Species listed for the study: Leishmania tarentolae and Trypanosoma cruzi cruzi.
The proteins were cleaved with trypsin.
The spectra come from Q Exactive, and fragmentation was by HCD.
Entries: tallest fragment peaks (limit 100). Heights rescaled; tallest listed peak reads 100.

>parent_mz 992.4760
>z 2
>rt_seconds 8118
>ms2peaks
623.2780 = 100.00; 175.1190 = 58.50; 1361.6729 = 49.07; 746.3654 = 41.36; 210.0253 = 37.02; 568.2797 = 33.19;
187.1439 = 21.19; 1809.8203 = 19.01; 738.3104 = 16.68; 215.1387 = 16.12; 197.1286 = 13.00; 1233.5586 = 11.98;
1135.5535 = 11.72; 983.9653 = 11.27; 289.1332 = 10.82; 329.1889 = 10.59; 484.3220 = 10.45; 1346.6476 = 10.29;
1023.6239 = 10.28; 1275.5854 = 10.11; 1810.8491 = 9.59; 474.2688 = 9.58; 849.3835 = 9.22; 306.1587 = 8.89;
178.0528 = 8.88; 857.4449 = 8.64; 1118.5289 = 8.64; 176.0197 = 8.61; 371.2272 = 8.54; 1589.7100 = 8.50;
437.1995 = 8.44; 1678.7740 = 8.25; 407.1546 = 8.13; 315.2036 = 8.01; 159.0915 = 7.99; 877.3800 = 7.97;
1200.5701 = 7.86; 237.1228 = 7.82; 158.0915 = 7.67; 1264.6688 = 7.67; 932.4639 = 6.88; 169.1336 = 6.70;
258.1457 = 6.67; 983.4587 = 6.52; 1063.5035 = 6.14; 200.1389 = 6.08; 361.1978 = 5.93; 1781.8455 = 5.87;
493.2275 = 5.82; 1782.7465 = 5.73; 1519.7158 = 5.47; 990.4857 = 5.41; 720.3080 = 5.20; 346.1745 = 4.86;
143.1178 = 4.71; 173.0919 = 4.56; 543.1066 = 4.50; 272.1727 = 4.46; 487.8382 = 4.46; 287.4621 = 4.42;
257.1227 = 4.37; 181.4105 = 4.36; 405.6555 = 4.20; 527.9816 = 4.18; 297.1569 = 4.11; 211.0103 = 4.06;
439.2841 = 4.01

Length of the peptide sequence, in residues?
15 residues in total.

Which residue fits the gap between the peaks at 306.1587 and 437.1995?
The two peaks differ by 131.0408; this matches methionine (M), residue mass 131.0405.

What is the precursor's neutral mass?
Applying (m/z − 1.00728) × 2 yields 1982.937 Da.

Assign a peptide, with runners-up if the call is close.
LTYDQLDQLRDWMMR, probability 99%

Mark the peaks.
y4 = 623.2780, y1 = 175.1190, b11 = 1361.6729, y11^2+ = 746.3654, y8^2+ = 568.2797, a2 = 187.1439, b14 = 1809.8203, y5 = 738.3104, b2 = 215.1387, b2-18 = 197.1286, y9-17 = 1233.5586, y8 = 1135.5535, precursor-17^2+ = 983.9653, y2-17 = 289.1332, y10-17 = 1346.6476, b7 = 849.3835, y2 = 306.1587, y8-17 = 1118.5289, y12-17 = 1589.7100, y3 = 437.1995, b13 = 1678.7740, int(YDQ) = 407.1546, immonium W = 159.0915, y6-17 = 877.3800, y1-17 = 158.0915, precursor-18^2+ = 983.4587, b4 = 493.2275, y5-18 = 720.3080

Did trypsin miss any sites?
n = 1; after R10.

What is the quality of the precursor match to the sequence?
m/z (calc) = 992.4744; error = +1.6 ppm.

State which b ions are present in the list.
b2, b4, b7, b11, b13 and b14.